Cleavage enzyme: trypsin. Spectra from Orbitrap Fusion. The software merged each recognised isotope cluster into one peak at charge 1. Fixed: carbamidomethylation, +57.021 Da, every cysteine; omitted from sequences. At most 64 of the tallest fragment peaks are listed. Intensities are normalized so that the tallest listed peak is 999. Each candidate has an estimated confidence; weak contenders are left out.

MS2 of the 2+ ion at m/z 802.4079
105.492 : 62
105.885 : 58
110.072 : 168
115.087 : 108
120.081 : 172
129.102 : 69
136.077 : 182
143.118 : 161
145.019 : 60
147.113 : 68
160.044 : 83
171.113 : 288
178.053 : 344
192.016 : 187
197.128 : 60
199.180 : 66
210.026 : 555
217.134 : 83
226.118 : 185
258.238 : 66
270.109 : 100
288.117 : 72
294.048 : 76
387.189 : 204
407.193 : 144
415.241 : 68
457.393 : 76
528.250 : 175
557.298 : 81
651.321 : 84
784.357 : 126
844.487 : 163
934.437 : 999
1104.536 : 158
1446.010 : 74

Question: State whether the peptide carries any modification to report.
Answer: No modification to report.

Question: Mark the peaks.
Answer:
* 129.10 = y(1)-H2O
* 143.12 = a(2)
* 147.11 = y(1)
* 171.11 = b(2)
* 270.11 = int ATD-H2O
* 288.12 = int ATD
* 387.19 = b(4)
* 407.19 = y(3)
* 528.25 = int PADLM
* 557.30 = b(6)
* 651.32 = y(5)
* 934.44 = y(8)
* 1104.54 = y(10)

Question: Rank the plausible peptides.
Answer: VATDLGIPADLMMEK
Certainty: 99%